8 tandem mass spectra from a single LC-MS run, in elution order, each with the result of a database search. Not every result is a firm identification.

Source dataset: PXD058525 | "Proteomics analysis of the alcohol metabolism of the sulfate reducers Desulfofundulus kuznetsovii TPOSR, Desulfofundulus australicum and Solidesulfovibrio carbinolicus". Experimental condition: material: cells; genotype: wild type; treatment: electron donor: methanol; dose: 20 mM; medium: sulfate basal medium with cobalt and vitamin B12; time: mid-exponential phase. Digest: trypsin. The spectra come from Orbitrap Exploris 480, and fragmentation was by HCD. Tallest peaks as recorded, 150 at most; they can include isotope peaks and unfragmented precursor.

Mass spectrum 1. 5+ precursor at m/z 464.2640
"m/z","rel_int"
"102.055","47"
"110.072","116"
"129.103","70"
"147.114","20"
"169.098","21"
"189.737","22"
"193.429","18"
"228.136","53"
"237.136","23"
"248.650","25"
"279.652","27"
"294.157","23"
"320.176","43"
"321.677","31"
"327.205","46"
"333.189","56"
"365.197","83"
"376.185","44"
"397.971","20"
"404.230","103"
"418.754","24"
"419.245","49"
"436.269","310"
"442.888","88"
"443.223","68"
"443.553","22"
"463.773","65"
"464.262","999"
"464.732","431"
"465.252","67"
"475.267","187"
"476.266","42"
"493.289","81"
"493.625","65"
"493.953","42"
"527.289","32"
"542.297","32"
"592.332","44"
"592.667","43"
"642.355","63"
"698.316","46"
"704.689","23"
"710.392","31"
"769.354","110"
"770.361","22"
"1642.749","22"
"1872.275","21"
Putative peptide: KPQSTPAEPAKKPDAKPTEPAK at M+1
Match confidence: 80%
Measured neutral mass: 2316.284 Da (M+1 peak)
Interpreted peaks: 147.114: y1; 642.355: y6; 321.677: y6^2; 527.289: y10^2; 493.289: y14^3; 592.332: y17^3; 542.297: b5; 320.176: b6^2; 710.392: b7; 129.103: y1-H2O; 169.098: b3-NH3^2; 102.055: E immonium; 493.625: y14^3+i; 592.667: y17^3+i

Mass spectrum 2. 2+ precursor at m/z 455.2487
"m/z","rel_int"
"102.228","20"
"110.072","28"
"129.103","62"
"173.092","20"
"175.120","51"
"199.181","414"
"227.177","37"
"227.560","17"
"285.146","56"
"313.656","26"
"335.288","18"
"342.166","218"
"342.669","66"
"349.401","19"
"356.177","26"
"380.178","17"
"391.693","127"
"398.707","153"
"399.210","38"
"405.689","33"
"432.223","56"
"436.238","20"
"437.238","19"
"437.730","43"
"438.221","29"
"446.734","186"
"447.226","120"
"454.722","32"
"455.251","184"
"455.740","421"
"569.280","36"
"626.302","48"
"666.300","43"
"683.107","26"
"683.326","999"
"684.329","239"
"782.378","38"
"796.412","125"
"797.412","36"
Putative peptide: LIGGHQER
Match confidence: 99%
Elemental formula: C38H64N14O12
Measured neutral mass: 908.483 Da
Interpreted peaks: 175.120: y1; 432.223: y3; 569.280: y4; 285.146: y4^2; 626.302: y5; 313.656: y5^2; 683.326: y6; 342.166: y6^2; 796.412: y7; 398.707: y7^2; 227.177: b2; 666.300: y6-NH3; 199.181: a2; 446.734: precursor-NH3^2; 455.251: precursor^2; 110.072: H immonium; 342.669: y6^2+i; 399.210: y7^2+i; 684.329: y6+i; 797.412: y7+i

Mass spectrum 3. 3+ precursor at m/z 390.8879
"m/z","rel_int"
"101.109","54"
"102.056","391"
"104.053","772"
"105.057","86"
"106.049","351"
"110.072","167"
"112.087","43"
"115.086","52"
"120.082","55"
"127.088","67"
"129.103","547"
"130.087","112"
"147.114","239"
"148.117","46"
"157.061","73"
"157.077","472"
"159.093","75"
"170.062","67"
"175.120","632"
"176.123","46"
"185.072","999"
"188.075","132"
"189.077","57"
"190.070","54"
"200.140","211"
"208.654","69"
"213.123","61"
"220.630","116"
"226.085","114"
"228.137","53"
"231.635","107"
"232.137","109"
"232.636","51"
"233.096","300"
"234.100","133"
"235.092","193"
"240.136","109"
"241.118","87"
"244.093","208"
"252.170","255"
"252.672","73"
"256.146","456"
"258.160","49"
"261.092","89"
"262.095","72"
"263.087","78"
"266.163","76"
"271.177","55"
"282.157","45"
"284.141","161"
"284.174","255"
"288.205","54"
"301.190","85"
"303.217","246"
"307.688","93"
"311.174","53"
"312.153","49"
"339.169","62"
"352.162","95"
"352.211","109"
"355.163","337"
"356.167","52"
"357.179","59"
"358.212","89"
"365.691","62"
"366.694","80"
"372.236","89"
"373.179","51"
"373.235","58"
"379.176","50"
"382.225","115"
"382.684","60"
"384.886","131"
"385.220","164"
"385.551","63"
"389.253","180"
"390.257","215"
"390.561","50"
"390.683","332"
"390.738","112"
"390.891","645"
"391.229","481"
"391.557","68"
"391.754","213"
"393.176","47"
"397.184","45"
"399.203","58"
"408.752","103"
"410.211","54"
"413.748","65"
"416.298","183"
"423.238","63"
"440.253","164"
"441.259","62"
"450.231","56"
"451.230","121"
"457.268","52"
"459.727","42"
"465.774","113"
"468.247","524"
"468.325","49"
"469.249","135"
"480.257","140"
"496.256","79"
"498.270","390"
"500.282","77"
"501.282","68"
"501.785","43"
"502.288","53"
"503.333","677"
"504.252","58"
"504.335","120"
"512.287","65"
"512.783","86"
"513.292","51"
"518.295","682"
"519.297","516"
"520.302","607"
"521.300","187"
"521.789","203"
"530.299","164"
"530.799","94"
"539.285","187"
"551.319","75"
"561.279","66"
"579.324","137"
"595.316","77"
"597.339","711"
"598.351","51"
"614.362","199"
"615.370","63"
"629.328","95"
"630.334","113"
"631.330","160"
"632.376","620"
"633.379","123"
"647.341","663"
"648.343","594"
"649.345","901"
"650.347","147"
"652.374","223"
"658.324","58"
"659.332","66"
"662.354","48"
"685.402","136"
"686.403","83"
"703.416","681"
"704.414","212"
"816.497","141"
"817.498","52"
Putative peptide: no confident match
Measured neutral mass: 1169.642 Da

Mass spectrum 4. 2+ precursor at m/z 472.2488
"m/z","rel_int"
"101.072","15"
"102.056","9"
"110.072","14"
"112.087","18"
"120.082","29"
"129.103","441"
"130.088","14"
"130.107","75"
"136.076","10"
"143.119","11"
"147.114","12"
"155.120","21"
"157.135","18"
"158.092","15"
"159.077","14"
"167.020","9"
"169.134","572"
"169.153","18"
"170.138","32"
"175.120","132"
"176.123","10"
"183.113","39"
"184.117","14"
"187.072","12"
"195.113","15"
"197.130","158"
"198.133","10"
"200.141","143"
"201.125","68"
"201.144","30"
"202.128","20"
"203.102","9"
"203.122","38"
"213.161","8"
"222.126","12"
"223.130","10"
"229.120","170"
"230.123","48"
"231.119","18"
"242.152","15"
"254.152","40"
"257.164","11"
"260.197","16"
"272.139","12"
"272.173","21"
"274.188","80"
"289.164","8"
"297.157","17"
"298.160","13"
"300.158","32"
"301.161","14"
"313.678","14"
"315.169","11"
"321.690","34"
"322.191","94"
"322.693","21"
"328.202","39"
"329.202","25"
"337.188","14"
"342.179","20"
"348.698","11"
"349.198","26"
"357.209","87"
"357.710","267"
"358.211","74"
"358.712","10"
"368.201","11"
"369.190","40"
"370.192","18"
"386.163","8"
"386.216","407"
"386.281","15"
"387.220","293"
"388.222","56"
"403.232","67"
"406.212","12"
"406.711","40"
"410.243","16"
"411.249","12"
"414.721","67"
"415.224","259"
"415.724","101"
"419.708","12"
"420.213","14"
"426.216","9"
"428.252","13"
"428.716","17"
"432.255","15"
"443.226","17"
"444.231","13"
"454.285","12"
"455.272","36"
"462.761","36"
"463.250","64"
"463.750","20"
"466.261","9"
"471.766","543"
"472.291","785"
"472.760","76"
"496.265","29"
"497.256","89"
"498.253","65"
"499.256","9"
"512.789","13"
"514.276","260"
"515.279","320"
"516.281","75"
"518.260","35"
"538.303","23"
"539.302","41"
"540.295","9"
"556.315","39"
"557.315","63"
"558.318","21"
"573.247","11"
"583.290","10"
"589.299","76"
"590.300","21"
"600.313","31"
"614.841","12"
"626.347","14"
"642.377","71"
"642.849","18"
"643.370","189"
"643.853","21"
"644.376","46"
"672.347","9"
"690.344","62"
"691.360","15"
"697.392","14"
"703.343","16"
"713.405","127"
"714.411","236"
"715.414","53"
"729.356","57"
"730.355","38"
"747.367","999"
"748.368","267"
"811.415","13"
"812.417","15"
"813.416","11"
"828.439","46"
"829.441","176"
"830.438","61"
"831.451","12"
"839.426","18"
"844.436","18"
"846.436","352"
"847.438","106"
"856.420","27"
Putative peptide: PVGTADEVR
Match confidence: 99%
Elemental formula: C39H66N12O15
Measured neutral mass: 942.483 Da
Interpreted peaks: 175.120: y1; 274.188: y2; 403.232: y3; 518.260: y4; 589.299: y5; 690.344: y6; 747.367: y7; 846.436: y8; 197.130: b2; 254.152: b3; 158.092: y1-NH3; 257.164: y2-NH3; 729.356: y7-H2O; 414.721: y8-H2O^2; 337.188: b4-H2O; 169.134: a2; 102.056: E immonium; 112.087: R-NH3 immonium; 170.138: a2+i; 176.123: y1+i; 198.133: b2+i; 590.300: y5+i; 730.355: y7-H2O+i; 748.368: y7+i; 847.438: y8+i

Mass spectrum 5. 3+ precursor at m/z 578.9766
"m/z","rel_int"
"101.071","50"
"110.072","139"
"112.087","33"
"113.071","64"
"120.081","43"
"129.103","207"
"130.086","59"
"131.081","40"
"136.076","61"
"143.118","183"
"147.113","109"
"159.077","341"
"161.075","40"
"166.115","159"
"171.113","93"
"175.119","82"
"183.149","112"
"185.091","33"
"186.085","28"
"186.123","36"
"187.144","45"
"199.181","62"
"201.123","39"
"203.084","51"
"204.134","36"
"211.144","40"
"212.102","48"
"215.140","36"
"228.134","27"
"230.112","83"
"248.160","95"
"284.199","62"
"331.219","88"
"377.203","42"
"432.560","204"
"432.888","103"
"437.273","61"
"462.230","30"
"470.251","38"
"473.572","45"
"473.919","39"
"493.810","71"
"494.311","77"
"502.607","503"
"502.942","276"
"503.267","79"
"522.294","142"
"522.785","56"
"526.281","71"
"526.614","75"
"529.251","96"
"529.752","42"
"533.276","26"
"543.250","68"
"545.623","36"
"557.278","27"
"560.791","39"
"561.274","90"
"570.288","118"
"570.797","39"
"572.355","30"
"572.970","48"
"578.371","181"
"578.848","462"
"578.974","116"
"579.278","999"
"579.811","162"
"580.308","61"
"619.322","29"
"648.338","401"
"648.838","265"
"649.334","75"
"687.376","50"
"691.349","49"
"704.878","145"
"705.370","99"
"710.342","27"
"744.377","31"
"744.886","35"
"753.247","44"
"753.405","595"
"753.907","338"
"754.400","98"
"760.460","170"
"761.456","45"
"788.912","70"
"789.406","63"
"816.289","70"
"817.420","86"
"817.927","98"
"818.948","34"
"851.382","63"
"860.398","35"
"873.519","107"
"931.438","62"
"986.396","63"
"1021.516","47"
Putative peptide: TGAPIHN[+0.9840]AIVWQDRR
Match confidence: 75%
Alternative assignments: TGAPIHNAIVWQ[+0.9840]DRR [20%]
Same sequence; the site is what is uncertain.
Measured neutral mass: 1733.908 Da
Interpreted peaks for the first candidate: 175.119: y1; 331.219: y2; 166.115: y2^2; 522.294: y8^2; 648.338: y10^2; 704.878: y11^2; 753.405: y12^2; 502.607: y12^3; 788.912: y13^2; 526.281: y13^3; 817.420: y14^2; 159.077: b2; 230.112: b3; 557.278: y4-NH3; 570.797: y9-H2O^2; 744.886: y12-NH3^2; 212.102: b3-H2O; 131.081: a2; 572.970: precursor-H2O^3; 578.974: precursor^3; 284.199: internal AIV; 101.071: Q immonium; 110.072: H immonium; 112.087: R-NH3 immonium; 502.942: y12^3+i; 526.614: y13^3+i; 648.838: y10^2+i; 649.334: y10^2+2i; 753.907: y12^2+i; 817.927: y14^2+i

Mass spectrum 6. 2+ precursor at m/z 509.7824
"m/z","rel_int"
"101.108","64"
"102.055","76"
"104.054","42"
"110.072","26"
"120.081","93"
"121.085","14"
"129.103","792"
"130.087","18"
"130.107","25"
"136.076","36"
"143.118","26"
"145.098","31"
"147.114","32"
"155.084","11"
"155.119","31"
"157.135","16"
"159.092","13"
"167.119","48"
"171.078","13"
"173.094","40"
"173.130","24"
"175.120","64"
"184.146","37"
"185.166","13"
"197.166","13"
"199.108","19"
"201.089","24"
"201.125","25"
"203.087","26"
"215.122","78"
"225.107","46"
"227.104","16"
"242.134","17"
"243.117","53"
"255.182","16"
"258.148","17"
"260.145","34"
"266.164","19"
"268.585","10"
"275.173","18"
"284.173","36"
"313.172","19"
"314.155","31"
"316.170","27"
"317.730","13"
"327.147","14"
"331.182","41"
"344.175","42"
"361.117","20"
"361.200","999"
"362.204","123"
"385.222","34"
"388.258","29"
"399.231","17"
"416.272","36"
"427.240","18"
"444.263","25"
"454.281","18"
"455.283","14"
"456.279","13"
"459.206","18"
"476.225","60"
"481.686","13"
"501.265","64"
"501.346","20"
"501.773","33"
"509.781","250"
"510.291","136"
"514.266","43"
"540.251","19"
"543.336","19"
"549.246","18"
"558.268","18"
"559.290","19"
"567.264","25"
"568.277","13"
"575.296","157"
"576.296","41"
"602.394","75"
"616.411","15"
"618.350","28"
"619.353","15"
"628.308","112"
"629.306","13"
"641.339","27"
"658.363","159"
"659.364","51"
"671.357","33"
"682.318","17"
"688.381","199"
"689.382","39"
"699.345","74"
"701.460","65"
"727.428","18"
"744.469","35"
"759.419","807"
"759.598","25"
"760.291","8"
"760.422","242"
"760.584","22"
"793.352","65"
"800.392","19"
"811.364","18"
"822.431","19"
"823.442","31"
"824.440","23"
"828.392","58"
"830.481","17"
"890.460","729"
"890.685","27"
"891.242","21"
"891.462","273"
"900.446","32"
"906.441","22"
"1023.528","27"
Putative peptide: KMAIVDWR
Match confidence: 99%
Elemental formula: C46H75N13O11S
Measured neutral mass: 1017.550 Da
Interpreted peaks: 175.120: y1; 361.200: y2; 476.225: y3; 575.296: y4; 688.381: y5; 759.419: y6; 890.460: y7; 260.145: b2; 331.182: b3; 444.263: b4; 543.336: b5; 658.363: b6; 344.175: y2-NH3; 459.206: y3-NH3; 558.268: y4-NH3; 671.357: y5-NH3; 242.134: b2-H2O; 243.117: b2-NH3; 313.172: b3-H2O; 314.155: b3-NH3; 427.240: b4-NH3; 641.339: b6-NH3; 101.108: a1; 416.272: a4; 501.265: precursor-NH3^2; 509.781: precursor^2; 203.087: internal MA; 316.170: internal MAI; 514.266: internal IVDW; 104.054: M immonium; 159.092: W immonium; 362.204: y2+i; 576.296: y4+i; 659.364: b6+i; 689.382: y5+i; 760.422: y6+i; 891.462: y7+i

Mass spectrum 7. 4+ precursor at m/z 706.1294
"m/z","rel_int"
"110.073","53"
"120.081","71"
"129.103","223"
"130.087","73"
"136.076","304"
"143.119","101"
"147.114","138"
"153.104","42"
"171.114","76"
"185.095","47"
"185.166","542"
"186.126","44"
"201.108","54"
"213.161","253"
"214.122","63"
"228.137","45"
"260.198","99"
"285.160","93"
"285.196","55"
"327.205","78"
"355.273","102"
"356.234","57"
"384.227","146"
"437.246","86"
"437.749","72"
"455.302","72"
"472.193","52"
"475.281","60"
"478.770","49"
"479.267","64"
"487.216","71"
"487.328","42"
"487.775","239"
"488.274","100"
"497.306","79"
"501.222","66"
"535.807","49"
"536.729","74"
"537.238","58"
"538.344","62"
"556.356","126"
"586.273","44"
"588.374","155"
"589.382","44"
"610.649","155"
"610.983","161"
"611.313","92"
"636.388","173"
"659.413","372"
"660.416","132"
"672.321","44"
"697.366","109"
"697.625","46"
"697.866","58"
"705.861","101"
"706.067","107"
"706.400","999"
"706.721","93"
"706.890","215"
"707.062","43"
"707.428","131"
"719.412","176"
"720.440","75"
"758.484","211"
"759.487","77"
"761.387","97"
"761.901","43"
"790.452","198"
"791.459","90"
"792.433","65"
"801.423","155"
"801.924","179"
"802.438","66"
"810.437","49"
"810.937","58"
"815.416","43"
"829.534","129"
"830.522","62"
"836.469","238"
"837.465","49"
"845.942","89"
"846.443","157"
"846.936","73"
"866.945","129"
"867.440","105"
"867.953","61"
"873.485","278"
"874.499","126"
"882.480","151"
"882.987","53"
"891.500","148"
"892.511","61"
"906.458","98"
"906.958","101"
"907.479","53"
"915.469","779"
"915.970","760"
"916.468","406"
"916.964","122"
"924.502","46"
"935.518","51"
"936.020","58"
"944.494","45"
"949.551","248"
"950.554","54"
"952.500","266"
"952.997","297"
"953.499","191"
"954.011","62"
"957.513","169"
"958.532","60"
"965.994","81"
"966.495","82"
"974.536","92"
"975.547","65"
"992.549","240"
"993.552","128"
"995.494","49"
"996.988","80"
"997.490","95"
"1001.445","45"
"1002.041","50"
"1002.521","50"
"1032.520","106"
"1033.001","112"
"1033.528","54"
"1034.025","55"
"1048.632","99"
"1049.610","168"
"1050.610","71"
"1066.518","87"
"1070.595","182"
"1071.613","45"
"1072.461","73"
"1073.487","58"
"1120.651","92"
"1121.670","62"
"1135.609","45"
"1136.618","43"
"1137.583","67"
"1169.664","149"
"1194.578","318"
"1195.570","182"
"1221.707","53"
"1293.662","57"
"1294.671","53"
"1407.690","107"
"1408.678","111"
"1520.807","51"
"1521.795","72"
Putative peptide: KGVGLTYATTPMGADHTAGYAVATNILK
Match confidence: 90%
Elemental formula: C125H201N33O39S
Measured neutral mass: 2820.488 Da
Interpreted peaks: 147.114: y1; 260.198: y2; 487.328: y4; 588.374: y5; 659.413: y6; 758.484: y7; 1049.610: y10; 1120.651: y11; 1221.707: y12; 801.423: y16^2; 866.945: y17^2; 915.469: y18^2; 610.649: y18^3; 965.994: y19^2; 846.443: y25^3; 186.126: b2; 285.196: b3; 455.302: b5; 556.356: b6; 719.412: b7; 790.452: b8; 891.500: b9; 992.549: b10; 996.988: b20^2; 129.103: y1-H2O; 130.087: y1-NH3; 355.273: y3-H2O; 538.344: b6-H2O; 873.485: b9-H2O; 437.246: b9-H2O^2; 974.536: b10-H2O; 487.775: b10-H2O^2; 906.458: b19-H2O^2; 143.119: internal GL-CO; 171.114: internal GL; 214.122: internal GVG; 228.137: internal NI; 327.205: internal GVGL; 472.193: internal PMGAD; 110.073: H immonium; 136.076: Y immonium; 437.749: b9-H2O^2+i; 488.274: b10-H2O^2+i; 589.382: y5+i; 610.983: y18^3+i; 611.313: y18^3+2i; 660.416: y6+i; 759.487: y7+i; 791.459: b8+i; 801.924: y16^2+i; 867.440: y17^2+i; 892.511: b9+i; 906.958: b19-H2O^2+i; 915.970: y18^2+i; 916.468: y18^2+2i; 916.964: y18^2+3i; 966.495: y19^2+i; 975.547: b10-H2O+i; 993.552: b10+i; 997.490: b20^2+i; 1050.610: y10+i

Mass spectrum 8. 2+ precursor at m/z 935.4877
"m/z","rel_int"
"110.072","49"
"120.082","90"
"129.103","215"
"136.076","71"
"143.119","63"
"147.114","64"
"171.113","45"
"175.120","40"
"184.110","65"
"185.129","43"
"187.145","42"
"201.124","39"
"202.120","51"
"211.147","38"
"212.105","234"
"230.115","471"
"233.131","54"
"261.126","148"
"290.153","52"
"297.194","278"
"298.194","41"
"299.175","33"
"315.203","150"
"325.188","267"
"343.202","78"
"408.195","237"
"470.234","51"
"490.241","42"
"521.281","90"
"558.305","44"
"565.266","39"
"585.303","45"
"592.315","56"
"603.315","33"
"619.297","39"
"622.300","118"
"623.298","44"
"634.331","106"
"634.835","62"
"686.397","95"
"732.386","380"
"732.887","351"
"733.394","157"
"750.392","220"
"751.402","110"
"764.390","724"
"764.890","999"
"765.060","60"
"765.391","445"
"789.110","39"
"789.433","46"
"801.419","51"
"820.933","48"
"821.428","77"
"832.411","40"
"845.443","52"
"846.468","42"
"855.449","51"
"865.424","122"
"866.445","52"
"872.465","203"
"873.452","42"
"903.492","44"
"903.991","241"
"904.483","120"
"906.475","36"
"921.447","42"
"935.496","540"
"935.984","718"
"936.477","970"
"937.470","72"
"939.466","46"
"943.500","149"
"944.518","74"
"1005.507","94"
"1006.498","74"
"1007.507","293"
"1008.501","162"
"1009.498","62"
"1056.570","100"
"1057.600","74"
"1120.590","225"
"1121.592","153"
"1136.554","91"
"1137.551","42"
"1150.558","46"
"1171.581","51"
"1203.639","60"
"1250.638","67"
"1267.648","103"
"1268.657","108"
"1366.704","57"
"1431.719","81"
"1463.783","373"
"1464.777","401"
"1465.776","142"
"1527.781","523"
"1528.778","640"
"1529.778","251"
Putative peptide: AGTIPYFIAADKGGM[+15.9949]VSR
Match confidence: 99%
Elemental formula: C83H132N22O25S
Measured neutral mass: 1868.961 Da
Interpreted peaks: 175.120: y1; 565.266: y5; 622.300: y6; 865.424: y8; 1007.507: y10; 1120.590: y11; 1267.648: y12; 634.331: y12^2; 1527.781: y14; 764.390: y14^2; 820.933: y15^2; 230.115: b3; 343.202: b4; 603.315: b6; 750.392: b7; 490.241: y4-H2O; 558.305: y6-CH4SO; 686.397: y7-CH4SO; 732.386: y7-H2O; 872.465: y9-CH4SO; 943.500: y10-CH4SO; 1250.638: y12-NH3; 1463.783: y14-CH4SO; 212.105: b3-H2O; 325.188: b4-H2O; 585.303: b6-H2O; 845.443: b8-H2O; 202.120: a3; 315.203: a4; 903.492: precursor-CH4SO^2; 185.129: internal IA; 211.147: internal IP; 233.131: internal PY-CO; 261.126: internal PY; 408.195: internal PYF; 521.281: internal IPYF; 592.315: internal PYFIA; 120.082: F immonium; 136.076: Y immonium; 623.298: y6+i; 634.835: y12^2+i; 733.394: y7-H2O+i; 751.402: b7+i; 764.890: y14^2+i; 765.391: y14^2+2i; 821.428: y15^2+i; 1008.501: y10+i; 1009.498: y10+2i; 1121.592: y11+i; 1268.657: y12+i; 1464.777: y14-CH4SO+i; 1465.776: y14-CH4SO+2i; 1528.778: y14+i; 1529.778: y14+2i